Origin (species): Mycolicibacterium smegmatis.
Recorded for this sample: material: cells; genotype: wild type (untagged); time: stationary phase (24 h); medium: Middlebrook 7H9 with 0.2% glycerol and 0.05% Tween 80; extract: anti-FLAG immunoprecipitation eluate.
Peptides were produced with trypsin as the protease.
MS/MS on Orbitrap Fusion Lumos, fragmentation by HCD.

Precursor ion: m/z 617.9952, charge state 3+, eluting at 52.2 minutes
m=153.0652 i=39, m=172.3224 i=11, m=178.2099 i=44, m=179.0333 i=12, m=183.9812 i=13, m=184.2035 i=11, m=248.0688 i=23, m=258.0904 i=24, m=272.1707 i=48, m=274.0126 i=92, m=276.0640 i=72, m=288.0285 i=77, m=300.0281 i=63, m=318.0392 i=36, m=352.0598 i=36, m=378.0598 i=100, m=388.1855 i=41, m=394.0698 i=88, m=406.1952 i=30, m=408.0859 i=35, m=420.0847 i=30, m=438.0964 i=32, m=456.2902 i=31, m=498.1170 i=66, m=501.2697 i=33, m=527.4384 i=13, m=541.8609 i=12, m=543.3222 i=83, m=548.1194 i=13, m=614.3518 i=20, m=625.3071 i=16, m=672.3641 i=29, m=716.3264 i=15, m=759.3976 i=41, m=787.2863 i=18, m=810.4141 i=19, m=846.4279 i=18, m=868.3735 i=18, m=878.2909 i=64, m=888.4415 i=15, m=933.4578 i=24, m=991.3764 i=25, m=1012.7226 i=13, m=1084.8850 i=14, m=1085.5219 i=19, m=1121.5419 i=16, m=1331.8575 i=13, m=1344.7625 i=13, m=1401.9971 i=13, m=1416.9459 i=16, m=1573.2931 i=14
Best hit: EYLLIVSTSSSESALPR [0.99]
Theoretical neutral mass: 1850.9626 Da | Precursor error: +0.7 ppm | Intensity explained: 25% | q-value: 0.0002 | From protein: Aerobic C4-dicarboxylate transport protein (MSMEG_5302, A0R310) | Residues: 273-289 | Precursor neutral mass: 1850.964 Da | Residues whose order the peaks leave open: E1-L3, L4-V6, S7-T8, A14-L15, P16-R17
Marked peaks:
y2	272.1707
b3-H2O	388.1855
b3	406.1952
y4	456.2902
b4-H2O	501.2697
y5	543.3222
b5-H2O	614.3518
y6	672.3641
y7	759.3976
y8	846.4279
y9	933.4578
y11	1121.5419